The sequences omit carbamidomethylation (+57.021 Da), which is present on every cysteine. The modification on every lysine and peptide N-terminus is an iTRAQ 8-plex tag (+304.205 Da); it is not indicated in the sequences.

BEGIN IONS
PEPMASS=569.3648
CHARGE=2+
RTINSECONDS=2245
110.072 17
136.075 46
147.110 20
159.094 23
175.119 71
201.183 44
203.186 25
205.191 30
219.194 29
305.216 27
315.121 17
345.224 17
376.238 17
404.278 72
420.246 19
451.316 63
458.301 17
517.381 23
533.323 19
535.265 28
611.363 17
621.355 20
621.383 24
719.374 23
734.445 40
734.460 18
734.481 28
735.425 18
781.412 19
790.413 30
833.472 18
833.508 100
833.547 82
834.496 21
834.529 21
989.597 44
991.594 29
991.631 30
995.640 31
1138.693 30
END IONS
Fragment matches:
136.075,Y immonium
175.119,y1
345.224,y3
404.278,b1
458.301,y4
621.383,y5
734.460,y6
Possible identities:
  VIYLGLR, 60%
  VLYIGLR, 40%
Leucine and isoleucine cannot be told apart here.
Measured neutral mass: 1136.715 Da

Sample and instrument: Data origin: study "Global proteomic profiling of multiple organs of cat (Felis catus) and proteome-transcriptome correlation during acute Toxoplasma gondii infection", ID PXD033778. The sample was prepared from Felis catus. The sample: time: 7 days post-infection. Protein cleavage by trypsin. The spectra were recorded on TripleTOF 5600.